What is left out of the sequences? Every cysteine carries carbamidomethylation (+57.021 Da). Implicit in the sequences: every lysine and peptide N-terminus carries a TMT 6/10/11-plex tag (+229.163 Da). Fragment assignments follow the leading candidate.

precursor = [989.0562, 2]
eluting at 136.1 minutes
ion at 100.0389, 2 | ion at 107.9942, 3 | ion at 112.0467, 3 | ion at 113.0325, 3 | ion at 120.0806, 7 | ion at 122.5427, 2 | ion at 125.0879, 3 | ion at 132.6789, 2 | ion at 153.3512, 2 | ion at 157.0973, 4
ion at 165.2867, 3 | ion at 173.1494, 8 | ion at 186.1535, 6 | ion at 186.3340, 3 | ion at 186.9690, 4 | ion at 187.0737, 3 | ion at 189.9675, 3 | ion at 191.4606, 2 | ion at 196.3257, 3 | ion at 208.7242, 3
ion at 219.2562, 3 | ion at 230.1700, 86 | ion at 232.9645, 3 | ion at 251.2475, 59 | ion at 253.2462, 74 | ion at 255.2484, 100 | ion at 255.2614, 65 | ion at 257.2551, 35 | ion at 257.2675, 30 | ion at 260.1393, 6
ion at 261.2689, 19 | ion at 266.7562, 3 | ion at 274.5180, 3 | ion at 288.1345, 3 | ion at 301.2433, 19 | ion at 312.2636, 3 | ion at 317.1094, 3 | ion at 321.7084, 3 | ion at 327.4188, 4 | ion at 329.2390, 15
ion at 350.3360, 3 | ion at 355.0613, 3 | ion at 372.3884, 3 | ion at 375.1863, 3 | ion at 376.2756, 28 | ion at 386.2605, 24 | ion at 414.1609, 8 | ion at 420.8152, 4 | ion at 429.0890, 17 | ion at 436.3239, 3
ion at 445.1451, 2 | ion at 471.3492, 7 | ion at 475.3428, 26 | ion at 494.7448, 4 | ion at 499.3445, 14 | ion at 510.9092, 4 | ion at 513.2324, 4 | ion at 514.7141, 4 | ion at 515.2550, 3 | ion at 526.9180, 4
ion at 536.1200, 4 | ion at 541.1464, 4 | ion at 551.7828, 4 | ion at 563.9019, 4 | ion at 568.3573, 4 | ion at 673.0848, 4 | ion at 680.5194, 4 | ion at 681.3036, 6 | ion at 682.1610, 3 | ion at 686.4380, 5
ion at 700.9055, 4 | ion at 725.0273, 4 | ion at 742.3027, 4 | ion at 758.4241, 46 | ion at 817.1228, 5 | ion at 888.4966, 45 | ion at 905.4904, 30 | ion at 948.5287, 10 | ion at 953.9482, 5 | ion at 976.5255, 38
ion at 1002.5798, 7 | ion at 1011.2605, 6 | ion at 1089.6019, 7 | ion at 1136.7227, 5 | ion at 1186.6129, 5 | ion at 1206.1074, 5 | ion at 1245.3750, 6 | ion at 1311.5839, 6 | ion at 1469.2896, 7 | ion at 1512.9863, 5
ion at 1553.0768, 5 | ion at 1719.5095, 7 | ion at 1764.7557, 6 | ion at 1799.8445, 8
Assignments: 376.2756 is y1, 475.3428 is y2, 888.4966 is y7, 329.2390 is b1, 386.2605 is b2, 499.3445 is b3, 758.4241 is b6, 905.4904 is b7, 976.5255 is b8, 1089.6019 is b9, 568.3573 is b4-H2O, 301.2433 is a1, 471.3492 is a3, 948.5287 is a8, 317.1094 is int. SGGD, 414.1609 is int. PSGGD, 513.2324 is int. PSGGDV, 120.0806 is imm(F), 230.1700 is tag ion
Peptide call: VGISGDFALPSGGDVK [99%]
Modified residues: only the fixed ones; Precursor error: -0.3 ppm; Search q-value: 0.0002; From protein: Complement component C9 (A0A3Q2C6D0); Species: Cyprinodon variegatus

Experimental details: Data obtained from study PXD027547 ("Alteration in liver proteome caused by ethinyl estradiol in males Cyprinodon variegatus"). Sample species: Cyprinodon variegatus. Sample details: run type: fraction series; material: liver; sex: male; TMT mix: 5 ethinyl estradiol 100 ng/L pools and 5 solvent control (DMSO) pools; time: 7 days exposure. Proteolysis: trypsin. The measurements were made on LTQ Orbitrap Elite.